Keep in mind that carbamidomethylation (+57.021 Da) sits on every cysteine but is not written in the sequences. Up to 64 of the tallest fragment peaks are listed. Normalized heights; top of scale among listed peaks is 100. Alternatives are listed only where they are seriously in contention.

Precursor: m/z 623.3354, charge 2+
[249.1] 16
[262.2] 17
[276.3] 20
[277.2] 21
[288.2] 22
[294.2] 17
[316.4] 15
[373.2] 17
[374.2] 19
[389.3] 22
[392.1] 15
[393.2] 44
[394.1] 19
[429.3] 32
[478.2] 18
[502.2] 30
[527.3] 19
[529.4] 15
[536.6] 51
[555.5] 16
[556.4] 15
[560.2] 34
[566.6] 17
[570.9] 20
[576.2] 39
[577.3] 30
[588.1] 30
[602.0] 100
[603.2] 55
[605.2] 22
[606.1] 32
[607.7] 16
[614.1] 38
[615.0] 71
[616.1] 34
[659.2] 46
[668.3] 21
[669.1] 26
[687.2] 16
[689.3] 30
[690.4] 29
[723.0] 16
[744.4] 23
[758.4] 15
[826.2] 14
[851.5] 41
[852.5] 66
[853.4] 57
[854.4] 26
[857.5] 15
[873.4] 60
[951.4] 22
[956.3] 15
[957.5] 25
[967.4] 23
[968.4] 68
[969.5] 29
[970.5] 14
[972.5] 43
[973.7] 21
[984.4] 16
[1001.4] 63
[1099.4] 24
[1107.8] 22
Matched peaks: 389.3 -> b3 | 429.3 -> y7^2+ | 502.2 -> b4 or y4 | 536.6 -> y9^2+ | 614.1 -> prec-H2O^2+ | 744.4 -> y6 | 857.5 -> y7 | 968.4 -> b8-H2O | 969.5 -> b8-H2O 13C | 972.5 -> y8 | 1099.4 -> b9
Candidate sequences:
#1 [Carbamyl]-MVDLQNNKIK (80%)
Measured neutral mass: 1244.656 Da

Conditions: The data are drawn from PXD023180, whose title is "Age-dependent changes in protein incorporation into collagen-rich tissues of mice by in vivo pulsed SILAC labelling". The sample material stems from Mus musculus. Experimental condition: treatment: pulsed SILAC heavy lysine diet. The peptides result from digestion with trypsin. Fragmentation by CID. Fragment m/z values are accurate only to about 0.5.